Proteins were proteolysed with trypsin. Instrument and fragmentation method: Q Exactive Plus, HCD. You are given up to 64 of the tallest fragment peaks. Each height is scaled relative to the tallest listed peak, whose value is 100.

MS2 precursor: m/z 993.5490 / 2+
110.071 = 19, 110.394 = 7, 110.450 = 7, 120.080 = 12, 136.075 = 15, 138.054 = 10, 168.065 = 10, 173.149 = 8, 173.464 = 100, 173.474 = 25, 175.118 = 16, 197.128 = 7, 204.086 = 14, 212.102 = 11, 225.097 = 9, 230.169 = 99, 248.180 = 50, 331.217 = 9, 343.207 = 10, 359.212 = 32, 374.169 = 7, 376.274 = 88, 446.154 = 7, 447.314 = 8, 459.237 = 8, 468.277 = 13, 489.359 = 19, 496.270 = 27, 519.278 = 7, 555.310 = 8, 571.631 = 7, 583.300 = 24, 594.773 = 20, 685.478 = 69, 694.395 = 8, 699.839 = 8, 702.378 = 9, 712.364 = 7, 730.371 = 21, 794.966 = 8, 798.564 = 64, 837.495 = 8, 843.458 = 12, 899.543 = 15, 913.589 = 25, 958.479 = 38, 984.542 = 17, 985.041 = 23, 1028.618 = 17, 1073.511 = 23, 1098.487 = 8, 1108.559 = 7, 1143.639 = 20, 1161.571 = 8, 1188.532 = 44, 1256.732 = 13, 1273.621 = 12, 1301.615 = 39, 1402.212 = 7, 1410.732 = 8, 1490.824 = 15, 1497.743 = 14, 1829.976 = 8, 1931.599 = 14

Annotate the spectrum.
* 376.27 = y1 +K[TMT6plex]
* 489.36 = y2 +I
* 685.48 = y4 +PV
* 798.56 = y5 +L
* 913.59 = y6 +D
* 1028.62 = y7 +D
* 1143.64 = y8 +D
* 1256.73 = y9 +L
* 1490.82 = y11 +SF
* 359.21 = b1 +[TMT6plex]-E
* 496.27 = b2 +H
* 583.30 = b3 +S
* 730.37 = b4 +F
* 843.46 = b5 +L
* 958.48 = b6 +D
* 1073.51 = b7 +D
* 1188.53 = b8 +D
* 594.77 = b8++
* 1301.62 = b9 +L
* 699.84 = b10++ +P
* 1497.74 = b11 +V
* 712.36 = b4-H2O
* 331.22 = a1
* 468.28 = a2
* 555.31 = a3
* 702.38 = a4
* 1273.62 = a9
* 984.54 = parent-H2O++
* 985.04 = parent-NH3++
* 197.13 = int PV
* 225.10 = int HS
* 110.07 = imm H
* 120.08 = imm F
* 230.17 = whole tag

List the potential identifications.
[TMT6plex]-EHSFLDDDLPVIK[TMT6plex] (confidence 0.99)